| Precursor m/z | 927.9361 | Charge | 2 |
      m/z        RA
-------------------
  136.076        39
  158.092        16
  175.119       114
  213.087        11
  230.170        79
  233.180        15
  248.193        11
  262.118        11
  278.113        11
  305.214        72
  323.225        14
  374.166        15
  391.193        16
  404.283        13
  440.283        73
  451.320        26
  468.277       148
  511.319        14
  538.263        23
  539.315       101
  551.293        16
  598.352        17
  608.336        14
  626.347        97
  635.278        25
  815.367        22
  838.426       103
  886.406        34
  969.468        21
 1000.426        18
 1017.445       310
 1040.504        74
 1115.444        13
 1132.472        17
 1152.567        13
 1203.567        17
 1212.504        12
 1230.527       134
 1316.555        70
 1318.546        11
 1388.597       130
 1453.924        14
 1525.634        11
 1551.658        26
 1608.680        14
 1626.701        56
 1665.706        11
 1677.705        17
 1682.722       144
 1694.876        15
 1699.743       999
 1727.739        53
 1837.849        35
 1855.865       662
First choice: (+304.21)-YASPDMAYNFSER
How sure: confident
Formula: C76[13C]7H120N18[15N]2O26S
Monoisotopic mass: 1853.8579 Da
Matched intensity: 37%
Backbone bonds with an ion: 11 of 12
Taxon: Python bivittatus
Measured neutral mass: 1853.858 Da
Residues the ladder does not order: S11-E12
Interpreted peaks:
  136.076 imm(Y)
  158.092 y1-NH3
  175.119 y1
  305.214 tag ion
  374.166 y3-NH3
  391.193 y3
  440.283 a1
  468.277 b1
  511.319 a2
  538.263 y4
  539.315 b2
  598.352 a3
  608.336 b3-H2O
  626.347 b3
  635.278 y5-NH3
  815.367 y6
  838.426 b5
  886.406 y7
  969.468 b6
  1000.426 y8-NH3
  1017.445 y8
  1040.504 b7
  1115.444 y9-NH3
  1132.472 y9
  1203.567 b8
  1212.504 y10-NH3
  1316.555 y11

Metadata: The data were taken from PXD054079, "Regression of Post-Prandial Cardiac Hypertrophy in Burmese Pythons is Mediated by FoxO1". The sample was taken from Python bivittatus. The digestion used trypsin. Instrument for these spectra: Q Exactive HF-X. The peak lists were processed by MaxQuant, which moves fragments of known charge to their 1+ m/z.